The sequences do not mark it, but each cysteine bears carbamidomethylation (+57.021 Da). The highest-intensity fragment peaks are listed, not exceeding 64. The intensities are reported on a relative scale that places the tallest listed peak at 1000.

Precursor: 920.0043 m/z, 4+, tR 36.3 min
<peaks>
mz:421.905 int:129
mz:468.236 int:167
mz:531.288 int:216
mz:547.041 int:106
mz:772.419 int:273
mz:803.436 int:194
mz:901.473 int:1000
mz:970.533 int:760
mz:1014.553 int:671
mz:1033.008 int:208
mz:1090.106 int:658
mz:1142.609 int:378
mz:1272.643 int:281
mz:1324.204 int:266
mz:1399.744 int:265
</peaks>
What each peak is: 531.288: y4; 772.419: y6; 803.436: y21+++; 901.473: y7; 970.533: b18++; 1014.553: y8; 1090.106: b21++; 1142.609: y9; 1399.744: y11
First choice: SPVGQFLSQILVSHPHLVPAAVEQQLEQLQIDR
ID confidence: probable, 90%
Mods: none; Elemental formula: C165H266N46O49; Theoretical neutral mass: 3675.9737 Da

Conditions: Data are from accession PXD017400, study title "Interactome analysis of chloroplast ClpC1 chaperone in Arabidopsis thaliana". Sample organism: Arabidopsis thaliana. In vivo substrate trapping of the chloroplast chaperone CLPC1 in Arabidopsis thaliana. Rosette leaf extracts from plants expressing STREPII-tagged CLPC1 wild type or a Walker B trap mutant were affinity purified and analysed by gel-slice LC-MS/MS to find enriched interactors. Recorded for this sample: material: rosette leaf, StrepTactin affinity eluate. The sample was digested using trypsin. MS instrument: Q Exactive.